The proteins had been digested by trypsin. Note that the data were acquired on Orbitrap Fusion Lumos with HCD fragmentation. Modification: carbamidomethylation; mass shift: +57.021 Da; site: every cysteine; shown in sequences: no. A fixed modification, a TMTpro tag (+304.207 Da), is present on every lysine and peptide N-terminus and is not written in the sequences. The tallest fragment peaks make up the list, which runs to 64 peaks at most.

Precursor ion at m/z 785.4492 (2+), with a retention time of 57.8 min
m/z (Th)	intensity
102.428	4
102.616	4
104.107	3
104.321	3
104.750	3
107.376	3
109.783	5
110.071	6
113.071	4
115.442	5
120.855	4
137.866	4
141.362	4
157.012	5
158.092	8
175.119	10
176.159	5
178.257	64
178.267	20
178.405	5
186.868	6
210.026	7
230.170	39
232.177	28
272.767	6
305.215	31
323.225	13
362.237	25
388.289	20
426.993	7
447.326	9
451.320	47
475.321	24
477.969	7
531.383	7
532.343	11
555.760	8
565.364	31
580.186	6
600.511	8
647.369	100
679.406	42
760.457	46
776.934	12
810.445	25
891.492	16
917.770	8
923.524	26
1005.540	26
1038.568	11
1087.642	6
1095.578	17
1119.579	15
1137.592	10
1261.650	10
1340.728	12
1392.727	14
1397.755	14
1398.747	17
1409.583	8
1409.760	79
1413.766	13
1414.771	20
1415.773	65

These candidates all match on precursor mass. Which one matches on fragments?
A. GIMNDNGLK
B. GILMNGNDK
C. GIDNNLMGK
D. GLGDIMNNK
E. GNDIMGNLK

D, sequence GLGDIMNNK. Matches among the b and y ions: 5 for A, 5 for B, 5 for C, 15 for D and 3 for E.

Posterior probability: 99%
Matched peaks: 647.369 = b4, 451.320 = y1, 760.457 = b5, 679.406 = y3, 565.364 = y2, 305.215 = intact tag, 1005.540 = b7, 923.524 = y5, 362.237 = b1, 810.445 = y4, 475.321 = b2, 1095.578 = y7, 891.492 = b6, 1119.579 = b8, 776.934 = prec-17(2+), 1038.568 = y6, 532.343 = b3, 447.326 = a2